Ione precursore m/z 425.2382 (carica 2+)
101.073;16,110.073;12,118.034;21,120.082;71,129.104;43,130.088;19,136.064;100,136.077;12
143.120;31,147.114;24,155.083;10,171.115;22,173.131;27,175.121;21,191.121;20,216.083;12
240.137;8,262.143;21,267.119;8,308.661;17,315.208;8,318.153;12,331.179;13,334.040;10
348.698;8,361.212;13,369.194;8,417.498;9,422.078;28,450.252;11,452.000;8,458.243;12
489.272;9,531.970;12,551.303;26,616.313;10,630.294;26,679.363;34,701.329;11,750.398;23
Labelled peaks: 175.121 = y1 +R; 450.252 = y3 +FQ; 551.303 = y4 +T; 679.363 = y5 +Q; 750.398 = y6 +A; 171.115 = b2 +VA; 331.179 = y5-H2O++; 143.120 = a2; 101.073 = immonium Q; 120.082 = immonium F
Proposed peptide: VAQTFQR, 99%
PTMs: none | Elemental formula: C37H60N12O11 | Theoretical neutral mass: 848.4505 Da | Mass error: +13.4 ppm | Explained intensity: 33% | Bond coverage: 5 of 6 | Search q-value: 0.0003

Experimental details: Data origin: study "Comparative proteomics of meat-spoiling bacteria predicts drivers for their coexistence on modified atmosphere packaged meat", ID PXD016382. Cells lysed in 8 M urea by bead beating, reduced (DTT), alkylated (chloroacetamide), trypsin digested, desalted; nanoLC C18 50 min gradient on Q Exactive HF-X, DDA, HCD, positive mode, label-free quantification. Conditions of this sample: material: bacterial cells; medium: meat simulation medium; time: exponential growth phase. The protease used was trypsin. Fragmentation by HCD; spectra measured on Q Exactive HF-X.